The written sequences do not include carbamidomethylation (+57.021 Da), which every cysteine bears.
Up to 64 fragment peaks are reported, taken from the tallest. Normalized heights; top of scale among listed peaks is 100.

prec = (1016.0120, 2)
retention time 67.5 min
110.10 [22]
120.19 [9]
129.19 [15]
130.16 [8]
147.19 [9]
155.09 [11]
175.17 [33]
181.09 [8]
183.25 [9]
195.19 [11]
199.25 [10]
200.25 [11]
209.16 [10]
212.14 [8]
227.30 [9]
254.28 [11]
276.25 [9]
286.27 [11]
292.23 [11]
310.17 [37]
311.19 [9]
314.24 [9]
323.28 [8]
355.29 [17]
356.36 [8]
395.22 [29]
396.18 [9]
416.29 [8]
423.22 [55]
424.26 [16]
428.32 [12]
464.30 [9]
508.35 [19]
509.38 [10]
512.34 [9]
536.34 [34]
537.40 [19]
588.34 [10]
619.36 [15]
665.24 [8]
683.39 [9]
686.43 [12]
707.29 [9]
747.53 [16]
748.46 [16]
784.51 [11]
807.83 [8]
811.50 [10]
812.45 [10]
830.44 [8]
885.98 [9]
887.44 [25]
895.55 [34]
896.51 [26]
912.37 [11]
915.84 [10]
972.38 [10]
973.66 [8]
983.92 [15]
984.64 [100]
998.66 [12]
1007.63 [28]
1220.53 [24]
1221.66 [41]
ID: HGDIIM(+15.99)KPLDGMGGASIFR
ID confidence: 99%
PTMs: oxidation on M6
Elemental formula: C88H143N25O26S2
Explained intensity: 34%
Bonds covered: 9 of 18
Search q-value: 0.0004
Measured neutral mass: 2030.009 Da
What each peak is: imm. F = 120.19, y1+ = 175.17, b2+ = 195.19, b3-H2O+ = 292.23, b3+ = 310.17, a4+ = 395.22, b4+ = 423.22, b4+ iso1 = 424.26, a5+ = 508.35, b5+ = 536.34, b6+ = 683.39, y7+ = 707.29, y14++ = 748.46, b7+ = 811.50, y9+ = 895.55, y12+ = 1220.53

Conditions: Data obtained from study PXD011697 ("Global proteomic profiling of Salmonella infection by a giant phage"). Organism: Salmonella phage SPN3US. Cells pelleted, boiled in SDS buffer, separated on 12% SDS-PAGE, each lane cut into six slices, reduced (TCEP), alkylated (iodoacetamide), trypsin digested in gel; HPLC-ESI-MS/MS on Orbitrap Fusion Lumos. Sample details: material: cells; medium: M9CA medium with glucose. Proteins were cut into peptides with trypsin. MS/MS acquired on Orbitrap Fusion Lumos. MS2 resolution: low (0.5 m/z tolerance).